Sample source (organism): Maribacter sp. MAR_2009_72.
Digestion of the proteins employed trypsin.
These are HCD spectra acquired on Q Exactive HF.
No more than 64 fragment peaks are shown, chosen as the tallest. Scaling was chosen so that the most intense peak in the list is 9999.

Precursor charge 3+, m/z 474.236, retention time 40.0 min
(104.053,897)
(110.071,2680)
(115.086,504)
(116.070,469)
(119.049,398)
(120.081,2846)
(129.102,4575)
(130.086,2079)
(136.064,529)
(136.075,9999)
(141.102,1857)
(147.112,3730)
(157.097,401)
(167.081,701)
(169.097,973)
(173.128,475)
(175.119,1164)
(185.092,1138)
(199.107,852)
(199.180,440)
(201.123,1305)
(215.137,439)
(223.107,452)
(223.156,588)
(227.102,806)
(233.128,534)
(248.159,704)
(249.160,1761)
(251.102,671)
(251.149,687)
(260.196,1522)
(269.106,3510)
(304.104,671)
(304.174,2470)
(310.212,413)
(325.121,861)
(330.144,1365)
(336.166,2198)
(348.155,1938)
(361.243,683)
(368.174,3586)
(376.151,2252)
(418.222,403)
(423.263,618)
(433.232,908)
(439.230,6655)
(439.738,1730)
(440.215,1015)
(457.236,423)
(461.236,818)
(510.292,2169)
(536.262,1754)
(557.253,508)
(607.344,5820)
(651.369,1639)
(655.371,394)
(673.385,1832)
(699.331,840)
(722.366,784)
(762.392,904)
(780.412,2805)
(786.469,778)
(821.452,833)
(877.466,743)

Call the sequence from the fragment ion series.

Precursor record: m/z 474.236 | charge 3+ | neutral mass 1419.686 Da.

Here is the y series, read from the C-terminus and starting from water plus a proton (19.018):
y1 147.112: +128.094 = K
y2 260.196: +113.084 = L/I
y3 423.263: +163.067 = Y
y4 510.292: +87.029 = S
y5 607.344: +97.052 = P
y6 722.366: +115.022 = D
From: last y ion; to: whole peptide (MH+); difference: 698.33 = an unassigned stretch

b fragments, read from the N-terminus, starting with one proton (1.007):
b2 269.106: +268.099 = possibly H + M (order not shown)
b3 368.174: +99.068 = V
b5 536.262: +168.088 = possibly A + P (order not shown)
b6 699.331: +163.069 = Y

So far the sequence reads [gap 268.099]V[gap 168.088]YDPSYLK, with masses in place of the unread parts. Each L may be isoleucine.

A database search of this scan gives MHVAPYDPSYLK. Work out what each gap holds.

Gap 268.099 -> MH (268.099)
Gap 168.088 -> AP (168.090)
The peptide's calculated mass is 1419.686 Da.

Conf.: near certain
Marked peaks: 147.112 (y1) | 260.196 (y2) | 423.263 (y3) | 510.292 (y4) | 607.344 (y5) | 304.174 (y5^2) | 722.366 (y6) | 269.106 (b2) | 368.174 (b3) | 536.262 (b5) | 699.331 (b6) | 129.102 (y1-H2O) | 130.086 (y1-NH3) | 141.102 (internal AP-CO) | 157.097 (internal PS-CO) | 167.081 (internal PS-H2O) | 169.097 (internal AP) | 185.092 (internal PS) | 223.107 (internal SY-CO) | 251.102 (internal SY) | 330.144 (internal PSY-H2O) | 348.155 (internal PSY) | 376.151 (internal PYD) | 461.236 (internal PSYL) | 104.053 (immonium M) | 110.071 (immonium H) | 136.075 (immonium Y)